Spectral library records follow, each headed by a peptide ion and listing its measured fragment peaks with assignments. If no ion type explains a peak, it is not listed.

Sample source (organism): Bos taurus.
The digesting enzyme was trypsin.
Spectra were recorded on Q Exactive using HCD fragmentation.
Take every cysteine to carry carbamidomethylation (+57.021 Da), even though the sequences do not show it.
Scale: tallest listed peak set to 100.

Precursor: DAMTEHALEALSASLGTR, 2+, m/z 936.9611
175.119 21 y1
187.071 12 b2
318.113 12 b3
333.190 15 y3
530.193 12 b5-H2O
533.306 13 y5
604.340 19 y6
657.266 20 a6
663.364 50 y13^2+
685.260 45 b6
691.374 48 y7
756.297 75 b7
778.405 16 y15^2+
778.910 17 y15^2+ isotope
804.458 35 y8
843.935 15 y16^2+
869.381 46 b8
875.495 73 y9
879.447 26 y17^2+
927.956 42 precursor-H2O^2+
998.422 30 b9
1004.538 78 y10
1069.466 28 b10
1117.622 100 y11
1182.558 22 b11
1188.665 93 y12
1325.711 55 y13
1454.771 17 y14
1555.793 12 y15
Probability correct: 99%

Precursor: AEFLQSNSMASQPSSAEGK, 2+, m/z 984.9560
173.092 4 a2
201.087 20 b2
204.134 16 y2
315.164 5 y3-H2O
333.177 9 y3
348.155 39 b3
389.219 8 internal-FLQ
404.214 9 y4
433.247 5 a4
461.238 9 b4
472.201 4 internal-PSSAE
491.246 9 y5
589.300 6 b5
675.330 100 y7
786.363 14 y8-NH3
803.390 7 y8
890.422 24 y9
961.456 30 y10
1092.496 16 y11
1148.513 4 b11-H2O
1179.536 15 y12
1277.545 7 b12-NH3
1293.578 19 y13
1363.569 8 y14-NH3
1380.597 35 y14
1491.652 7 y15-NH3
1492.658 9 y15-NH3 isotope
1508.665 11 y15
Probability correct: 99%

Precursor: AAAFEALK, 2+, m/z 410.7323
143.081 49 b2
147.113 52 y1
214.119 7 b3
260.195 35 y2
331.235 20 y3
348.154 33 internal-AFE
419.193 26 internal-AAFE
460.274 25 y4
607.343 48 y5
678.380 100 y6
749.417 28 y7
Probability correct: 99%

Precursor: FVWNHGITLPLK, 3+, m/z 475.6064
147.113 39 y1
159.092 21 immonium W
215.139 13 internal-IT
219.149 100 a2
247.145 20 b2
260.194 11 y2
357.249 40 y3
438.190 17 internal-WNH
439.774 38 y8^2+
496.798 23 y9^2+
581.324 31 y10-NH3^2+
589.839 38 y10^2+
741.488 31 y7
878.541 15 y8
Probability correct: 99%